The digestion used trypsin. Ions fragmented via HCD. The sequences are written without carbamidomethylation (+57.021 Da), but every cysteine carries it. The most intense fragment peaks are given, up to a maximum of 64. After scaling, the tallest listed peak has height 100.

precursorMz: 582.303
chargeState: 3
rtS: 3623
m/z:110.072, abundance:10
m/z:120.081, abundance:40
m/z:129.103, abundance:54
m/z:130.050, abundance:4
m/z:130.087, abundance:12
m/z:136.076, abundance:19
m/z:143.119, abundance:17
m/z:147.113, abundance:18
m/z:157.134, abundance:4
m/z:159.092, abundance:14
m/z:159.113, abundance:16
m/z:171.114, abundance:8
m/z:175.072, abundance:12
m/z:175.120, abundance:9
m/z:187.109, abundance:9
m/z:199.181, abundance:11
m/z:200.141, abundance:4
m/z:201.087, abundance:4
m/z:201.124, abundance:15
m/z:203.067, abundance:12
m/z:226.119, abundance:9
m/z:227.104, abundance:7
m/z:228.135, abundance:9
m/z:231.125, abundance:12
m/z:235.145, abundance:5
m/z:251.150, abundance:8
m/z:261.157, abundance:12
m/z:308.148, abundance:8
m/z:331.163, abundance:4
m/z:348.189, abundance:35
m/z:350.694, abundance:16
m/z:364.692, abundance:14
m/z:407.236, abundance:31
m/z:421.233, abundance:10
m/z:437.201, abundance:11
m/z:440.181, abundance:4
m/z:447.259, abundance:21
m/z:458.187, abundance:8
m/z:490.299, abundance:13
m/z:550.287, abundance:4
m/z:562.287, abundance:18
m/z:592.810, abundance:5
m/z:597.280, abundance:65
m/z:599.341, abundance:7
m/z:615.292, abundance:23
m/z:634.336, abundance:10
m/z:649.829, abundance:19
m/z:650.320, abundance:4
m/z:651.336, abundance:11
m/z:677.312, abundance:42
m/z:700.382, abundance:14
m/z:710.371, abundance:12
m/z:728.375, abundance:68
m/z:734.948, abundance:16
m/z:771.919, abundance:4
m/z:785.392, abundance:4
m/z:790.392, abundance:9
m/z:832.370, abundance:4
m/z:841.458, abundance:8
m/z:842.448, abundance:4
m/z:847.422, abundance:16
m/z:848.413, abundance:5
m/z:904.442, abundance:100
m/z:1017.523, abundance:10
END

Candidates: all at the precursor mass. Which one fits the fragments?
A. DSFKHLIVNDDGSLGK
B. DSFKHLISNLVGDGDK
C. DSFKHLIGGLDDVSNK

Candidate C. Series b and y, matched ions: 13 for A, 12 for B and 20 for C.

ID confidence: 99%
Explained peaks:
904.442: y9
728.375: b6
597.280: b5-H2O
129.103: y1-H2O
677.312: y6
120.081: immonium F
348.189: y3
615.292: b5
447.259: y4
649.829: b12²⁺
562.287: y5
147.113: y1
143.119: internal IG-CO
847.422: y8
159.113: internal VS-CO
700.382: a6
364.692: b6²⁺
261.157: y2
175.072: a2
710.371: b6-H2O
130.087: y1-NH3
203.067: b2
110.072: immonium H
421.233: b7²⁺
634.336: y12²⁺
1017.523: y10
187.109: internal VS
228.135: internal IGG
790.392: y7
308.148: b5²⁺
251.150: internal HL
171.114: internal IG
841.458: b7
771.919: y14²⁺
331.163: y3-NH3